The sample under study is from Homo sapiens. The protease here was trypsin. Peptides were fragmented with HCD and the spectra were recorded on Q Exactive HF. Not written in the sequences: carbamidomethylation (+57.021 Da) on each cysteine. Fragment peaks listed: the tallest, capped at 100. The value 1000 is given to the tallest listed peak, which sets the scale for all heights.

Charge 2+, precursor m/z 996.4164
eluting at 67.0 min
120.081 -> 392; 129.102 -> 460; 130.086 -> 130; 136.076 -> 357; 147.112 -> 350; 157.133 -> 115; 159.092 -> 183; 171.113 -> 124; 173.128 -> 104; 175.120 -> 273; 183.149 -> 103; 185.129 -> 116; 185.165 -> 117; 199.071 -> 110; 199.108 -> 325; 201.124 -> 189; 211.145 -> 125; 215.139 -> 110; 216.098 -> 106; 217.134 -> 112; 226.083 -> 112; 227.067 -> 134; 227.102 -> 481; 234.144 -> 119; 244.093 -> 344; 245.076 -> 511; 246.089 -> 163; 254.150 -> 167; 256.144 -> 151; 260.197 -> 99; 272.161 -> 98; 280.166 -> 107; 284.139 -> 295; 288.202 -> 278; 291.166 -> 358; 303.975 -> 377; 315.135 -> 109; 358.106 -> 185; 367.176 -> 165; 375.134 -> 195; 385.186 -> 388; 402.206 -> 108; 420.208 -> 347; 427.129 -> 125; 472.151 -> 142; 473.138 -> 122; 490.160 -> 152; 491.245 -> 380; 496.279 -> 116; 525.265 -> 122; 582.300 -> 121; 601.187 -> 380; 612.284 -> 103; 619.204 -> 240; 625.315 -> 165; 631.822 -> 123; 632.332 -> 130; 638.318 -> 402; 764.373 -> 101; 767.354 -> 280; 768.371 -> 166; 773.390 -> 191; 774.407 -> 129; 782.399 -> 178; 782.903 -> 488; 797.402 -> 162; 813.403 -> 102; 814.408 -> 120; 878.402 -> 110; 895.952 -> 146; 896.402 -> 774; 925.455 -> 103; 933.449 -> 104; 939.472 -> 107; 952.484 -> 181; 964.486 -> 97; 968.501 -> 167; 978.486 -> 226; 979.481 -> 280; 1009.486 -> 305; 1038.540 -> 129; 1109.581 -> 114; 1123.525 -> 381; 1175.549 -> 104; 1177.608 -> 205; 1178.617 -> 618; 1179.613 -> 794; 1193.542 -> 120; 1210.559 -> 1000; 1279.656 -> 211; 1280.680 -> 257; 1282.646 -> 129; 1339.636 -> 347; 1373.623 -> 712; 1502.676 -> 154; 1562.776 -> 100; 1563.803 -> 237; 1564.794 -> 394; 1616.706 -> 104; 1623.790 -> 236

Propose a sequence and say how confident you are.
* EDMNEYSNIEEFAEGSK 0.99

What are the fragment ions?
147.112 = y1, 234.144 = y2, 291.166 = y3, 420.208 = y4, 491.245 = y5, 638.318 = y6, 767.354 = y7, 896.402 = y8, 1009.486 = y9, 1123.525 = y10, 1210.559 = y11, 1373.623 = y12, 1502.676 = y13, 1616.706 = y14, 245.076 = b2, 490.160 = b4, 619.204 = b5, 129.102 = y1-H2O, 130.086 = y1-NH3, 1193.542 = y11-NH3, 227.067 = b2-H2O, 358.106 = b3-H2O, 472.151 = b4-H2O, 473.138 = b4-NH3, 601.187 = b5-H2O, 375.134 = MNE internal, 120.081 = immonium F, 136.076 = immonium Y

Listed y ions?
y1, y2, y3, y4, y5, y6, y7, y8, y9, y10, y11, y12, y13 and y14.

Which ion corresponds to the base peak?
m/z 1210.559 corresponds to y11, i.e. the last 11 residues (SNIEEFAEGSK), charge 1+.

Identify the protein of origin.
Heterogeneous nuclear ribonucleoprotein D-like (HNRNPDL, O14979), residues 121 to 137.

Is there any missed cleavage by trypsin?
No.